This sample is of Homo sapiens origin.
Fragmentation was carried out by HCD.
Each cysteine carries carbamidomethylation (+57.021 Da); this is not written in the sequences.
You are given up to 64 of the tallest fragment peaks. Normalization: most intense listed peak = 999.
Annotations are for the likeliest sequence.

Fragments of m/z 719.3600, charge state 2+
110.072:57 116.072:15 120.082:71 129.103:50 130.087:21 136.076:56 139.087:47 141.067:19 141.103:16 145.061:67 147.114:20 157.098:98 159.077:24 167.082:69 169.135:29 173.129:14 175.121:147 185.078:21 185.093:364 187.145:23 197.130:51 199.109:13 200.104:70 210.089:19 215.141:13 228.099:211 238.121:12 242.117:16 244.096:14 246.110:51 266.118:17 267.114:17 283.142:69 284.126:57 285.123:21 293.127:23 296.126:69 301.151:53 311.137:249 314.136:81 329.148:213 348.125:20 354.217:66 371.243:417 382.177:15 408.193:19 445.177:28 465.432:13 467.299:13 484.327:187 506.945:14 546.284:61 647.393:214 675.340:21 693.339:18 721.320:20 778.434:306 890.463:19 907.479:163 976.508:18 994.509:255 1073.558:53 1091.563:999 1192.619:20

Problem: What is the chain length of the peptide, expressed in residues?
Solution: Residues: 13.

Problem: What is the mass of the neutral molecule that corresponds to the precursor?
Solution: Mass (neutral) 1436.705 Da, computed as (m/z − 1.00728) × 2.

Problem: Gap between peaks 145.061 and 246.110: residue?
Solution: The spacing comes out at 101.049. That corresponds to threonine (T), residue mass 101.048.

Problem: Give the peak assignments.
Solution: 175.121 -> y1, 371.243 -> y3, 484.327 -> y4, 647.393 -> y5, 778.434 -> y6, 907.479 -> y7, 994.509 -> y8, 1091.563 -> y9, 546.284 -> y9++, 1192.619 -> y10, 145.061 -> b2, 246.110 -> b3, 354.217 -> y3-NH3, 467.299 -> y4-NH3, 976.508 -> y8-H2O, 1073.558 -> y9-H2O, 228.099 -> b3-H2O, 329.148 -> b4-H2O, 141.067 -> internal-GT-H2O, 157.098 -> internal-PS-CO, 159.077 -> internal-GT, 167.082 -> internal-PS-H2O, 169.135 -> internal-PV-CO, 185.093 -> internal-PS, 197.130 -> internal-PV, 199.109 -> internal-TP, 296.126 -> internal-PSE-H2O, 314.136 -> internal-PSE, 348.125 -> internal-SEM, 445.177 -> internal-PSEM, 136.076 -> imm Y

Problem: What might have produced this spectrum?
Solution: SGTTPSEMYLPVR
Certainty: 99%
Close rivals: none close

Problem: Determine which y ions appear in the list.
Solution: y1, y3, y4, y5, y6, y7, y8, y9 and y10.

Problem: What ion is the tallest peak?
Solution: m/z 1091.563 is y9: the last 9 residues (PSEMYLPVR), charge 1+.

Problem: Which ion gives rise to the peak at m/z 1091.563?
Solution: At m/z 1091.563 the ion is y9, which denotes the last 9 residues (PSEMYLPVR), charge 1+.